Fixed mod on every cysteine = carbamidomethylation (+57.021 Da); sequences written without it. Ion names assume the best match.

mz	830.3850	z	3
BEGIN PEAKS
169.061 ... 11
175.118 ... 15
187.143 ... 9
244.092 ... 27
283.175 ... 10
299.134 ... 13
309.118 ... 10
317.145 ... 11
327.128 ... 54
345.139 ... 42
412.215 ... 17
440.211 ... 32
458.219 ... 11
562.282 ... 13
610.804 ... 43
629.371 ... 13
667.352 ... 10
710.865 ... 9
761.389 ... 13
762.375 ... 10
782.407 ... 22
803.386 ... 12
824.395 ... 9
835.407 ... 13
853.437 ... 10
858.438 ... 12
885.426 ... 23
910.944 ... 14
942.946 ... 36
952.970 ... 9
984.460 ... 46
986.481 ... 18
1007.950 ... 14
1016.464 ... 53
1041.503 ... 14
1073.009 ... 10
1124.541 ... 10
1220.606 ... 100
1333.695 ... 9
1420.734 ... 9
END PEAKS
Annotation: y1 175.118 | y5 629.371 | y7 858.438 | y9 2+ 562.282 | y10 1220.606 | y10 2+ 610.804 | y11 1333.695 | y11 2+ 667.352 | y12 1420.734 | y12 2+ 710.865 | y13 2+ 761.389 | y15 2+ 885.426 | y16 2+ 942.946 | y17 2+ 1016.464 | y18 2+ 1073.009 | b3 244.092 | b4 345.139 | b5 458.219 | y15-CH4SO 2+ 853.437 | y16-CH4SO 2+ 910.944 | y17-CH4SO 2+ 984.460 | y17-NH3 2+ 1007.950 | b2-H2O 169.061 | b4-H2O 327.128 | b5-H2O 440.211 | a4 317.145
Suggested sequence: (ac)-SGGTIM(ox)DTM(ox)TSLPHQNDQNVIR
Assignment confidence: 99%
Competing matches: none
Modified residues: acetylation on the N-terminus, oxidation on M6 and oxidation on M9
Elemental formula: C100H165N31O39S2
Share of listed intensity explained: 78%
Bonds covered: 13 of 21
From protein: Probable 26S proteasome regulatory subunit rpn-6.1 (rpn-6.1, Q20938)
Residues: 20-41
Residues the ladder does not order: S1-G3, T8-M9, H14-Q15, N16-D17, Q18-I21

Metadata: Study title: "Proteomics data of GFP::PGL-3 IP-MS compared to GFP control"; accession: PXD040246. The sample is from Caenorhabditis elegans. Recorded for this sample: material: embryos; treatment: heat stress (26 °C); extract: GFP-Trap immunoprecipitation. Digestion: trypsin. Fragment spectra were generated by HCD and measured on Orbitrap Exploris 480.